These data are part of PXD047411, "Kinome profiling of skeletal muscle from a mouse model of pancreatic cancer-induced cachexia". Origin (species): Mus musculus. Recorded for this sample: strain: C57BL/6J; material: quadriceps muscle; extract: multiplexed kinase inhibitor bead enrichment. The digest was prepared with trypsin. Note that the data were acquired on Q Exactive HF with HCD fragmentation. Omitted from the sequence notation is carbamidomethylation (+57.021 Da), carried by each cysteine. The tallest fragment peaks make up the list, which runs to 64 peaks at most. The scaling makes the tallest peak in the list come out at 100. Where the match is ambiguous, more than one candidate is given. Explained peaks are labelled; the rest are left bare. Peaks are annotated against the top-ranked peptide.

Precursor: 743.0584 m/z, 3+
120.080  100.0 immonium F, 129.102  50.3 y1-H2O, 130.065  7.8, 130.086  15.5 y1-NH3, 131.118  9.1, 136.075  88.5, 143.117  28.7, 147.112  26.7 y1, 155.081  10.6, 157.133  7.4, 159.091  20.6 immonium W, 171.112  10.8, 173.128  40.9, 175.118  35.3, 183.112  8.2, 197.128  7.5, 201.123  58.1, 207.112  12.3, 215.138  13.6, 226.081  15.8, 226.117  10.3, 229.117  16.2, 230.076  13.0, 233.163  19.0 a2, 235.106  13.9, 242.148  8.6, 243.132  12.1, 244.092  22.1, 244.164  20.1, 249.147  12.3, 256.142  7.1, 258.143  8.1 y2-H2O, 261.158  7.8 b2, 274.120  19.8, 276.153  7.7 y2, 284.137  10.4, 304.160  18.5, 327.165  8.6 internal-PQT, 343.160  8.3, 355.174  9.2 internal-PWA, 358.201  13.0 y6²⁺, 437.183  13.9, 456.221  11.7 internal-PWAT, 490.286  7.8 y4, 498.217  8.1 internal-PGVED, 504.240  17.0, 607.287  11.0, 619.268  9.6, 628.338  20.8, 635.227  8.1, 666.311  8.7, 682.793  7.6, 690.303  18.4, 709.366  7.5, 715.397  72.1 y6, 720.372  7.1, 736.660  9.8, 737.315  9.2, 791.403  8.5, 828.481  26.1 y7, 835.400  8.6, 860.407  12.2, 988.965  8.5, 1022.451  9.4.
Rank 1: FLPWATPGVEDSVLPQTLEK [0.90]
Calculated monoisotopic mass: 2226.1572 Da | Precursor mass error: -1.7 ppm | Explained intensity: 36% | Cleavages seen: 6 of 19 | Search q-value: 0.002 | Protein's organism: Mus musculus | Measured neutral mass: 2226.153 Da